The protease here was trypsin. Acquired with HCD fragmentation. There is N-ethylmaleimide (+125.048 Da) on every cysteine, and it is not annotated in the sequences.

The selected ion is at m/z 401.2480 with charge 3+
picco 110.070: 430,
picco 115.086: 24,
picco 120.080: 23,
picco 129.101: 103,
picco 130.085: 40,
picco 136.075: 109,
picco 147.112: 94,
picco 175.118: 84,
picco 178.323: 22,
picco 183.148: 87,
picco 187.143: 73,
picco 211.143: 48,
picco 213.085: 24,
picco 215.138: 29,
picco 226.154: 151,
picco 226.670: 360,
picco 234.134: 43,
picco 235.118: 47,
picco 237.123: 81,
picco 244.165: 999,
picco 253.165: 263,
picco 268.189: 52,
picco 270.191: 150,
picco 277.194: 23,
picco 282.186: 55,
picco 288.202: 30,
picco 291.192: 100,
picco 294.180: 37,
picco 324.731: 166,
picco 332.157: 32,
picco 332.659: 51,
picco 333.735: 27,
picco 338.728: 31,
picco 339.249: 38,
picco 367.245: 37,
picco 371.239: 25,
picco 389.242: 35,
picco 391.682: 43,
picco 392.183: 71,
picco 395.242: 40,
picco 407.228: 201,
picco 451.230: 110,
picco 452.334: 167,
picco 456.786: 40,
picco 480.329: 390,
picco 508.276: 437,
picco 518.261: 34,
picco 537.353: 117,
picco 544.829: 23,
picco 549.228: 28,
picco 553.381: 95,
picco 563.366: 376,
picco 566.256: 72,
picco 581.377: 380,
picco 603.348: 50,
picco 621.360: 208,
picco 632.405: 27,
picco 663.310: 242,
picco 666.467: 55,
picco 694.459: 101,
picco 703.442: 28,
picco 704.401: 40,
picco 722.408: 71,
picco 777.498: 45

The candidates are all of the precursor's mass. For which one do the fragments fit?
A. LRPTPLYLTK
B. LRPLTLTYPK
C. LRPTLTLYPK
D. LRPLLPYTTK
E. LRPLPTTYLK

B. Matched b and y fragment ions: 4 for A, 13 for B, 9 for C, 6 for D and 6 for E.

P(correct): 99%
Peak annotations:
mz,ion
129.10,y1-H2O
130.09,y1-NH3
136.08,imm Y
147.11,y1
175.12,b3-H2O(2+)
183.15,internal-PL-CO
187.14,internal-LT-CO
211.14,internal-PL
215.14,internal-LT
226.15,y2-H2O
244.17,y2
253.17,b2-NH3
270.19,b2
282.19,b5-H2O(2+)
291.19,b5(2+)
338.73,b6-H2O(2+)
339.25,a3
367.25,b3
395.24,prec-H2O(3+)
407.23,y3
452.33,a4
480.33,b4
508.28,y4
544.83,y9(2+)
553.38,a5
563.37,b5-H2O
581.38,b5
603.35,y5-H2O
621.36,y5
666.47,a6
694.46,b6
704.40,y6-H2O
722.41,y6
777.50,b7-H2O